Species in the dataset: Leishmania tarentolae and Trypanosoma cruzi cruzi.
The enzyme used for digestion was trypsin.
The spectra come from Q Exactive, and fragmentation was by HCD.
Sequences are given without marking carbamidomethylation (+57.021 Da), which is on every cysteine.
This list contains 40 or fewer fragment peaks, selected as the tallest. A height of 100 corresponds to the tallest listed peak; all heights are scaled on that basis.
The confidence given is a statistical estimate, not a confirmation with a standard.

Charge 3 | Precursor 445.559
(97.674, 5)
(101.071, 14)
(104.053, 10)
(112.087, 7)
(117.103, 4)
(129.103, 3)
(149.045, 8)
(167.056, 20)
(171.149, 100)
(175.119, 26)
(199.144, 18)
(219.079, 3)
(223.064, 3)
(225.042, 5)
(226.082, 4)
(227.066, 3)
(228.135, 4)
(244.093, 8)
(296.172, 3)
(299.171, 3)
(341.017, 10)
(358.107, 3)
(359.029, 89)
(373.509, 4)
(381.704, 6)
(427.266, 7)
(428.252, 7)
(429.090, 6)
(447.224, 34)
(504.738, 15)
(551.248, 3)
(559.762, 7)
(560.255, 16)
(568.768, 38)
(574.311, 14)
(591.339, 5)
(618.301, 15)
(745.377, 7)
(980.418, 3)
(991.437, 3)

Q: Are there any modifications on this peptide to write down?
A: No, none to report.

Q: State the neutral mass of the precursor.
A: 1333.655 Da [(m/z − 1.00728) × 3].

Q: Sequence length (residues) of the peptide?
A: Its length is 11 residues.

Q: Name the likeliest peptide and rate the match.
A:
  VVQDMGNPYRR - 0.99

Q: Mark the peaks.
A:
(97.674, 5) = unassigned
(101.071, 14) = Imm-Q
(104.053, 10) = Imm-M
(112.087, 7) = Imm-R-NH3
(117.103, 4) = unassigned
(129.103, 3) = unassigned
(149.045, 8) = unassigned
(167.056, 20) = unassigned
(171.149, 100) = a2
(175.119, 26) = y1
(199.144, 18) = b2
(219.079, 3) = unassigned
(223.064, 3) = unassigned
(225.042, 5) = unassigned
(226.082, 4) = unassigned
(227.066, 3) = unassigned
(228.135, 4) = internal-VQ
(244.093, 8) = internal-QD
(296.172, 3) = y4^2+
(299.171, 3) = unassigned
(341.017, 10) = unassigned
(358.107, 3) = unassigned
(359.029, 89) = unassigned
(373.509, 4) = unassigned
(381.704, 6) = y6^2+
(427.266, 7) = unassigned
(428.252, 7) = unassigned
(429.090, 6) = unassigned
(447.224, 34) = y7^2+
(504.738, 15) = y8^2+
(551.248, 3) = unassigned
(559.762, 7) = y9-H2O^2+
(560.255, 16) = y9-NH3^2+
(568.768, 38) = y9^2+
(574.311, 14) = y4-NH3
(591.339, 5) = y4
(618.301, 15) = y10^2+
(745.377, 7) = y6-NH3
(980.418, 3) = unassigned
(991.437, 3) = y8-NH3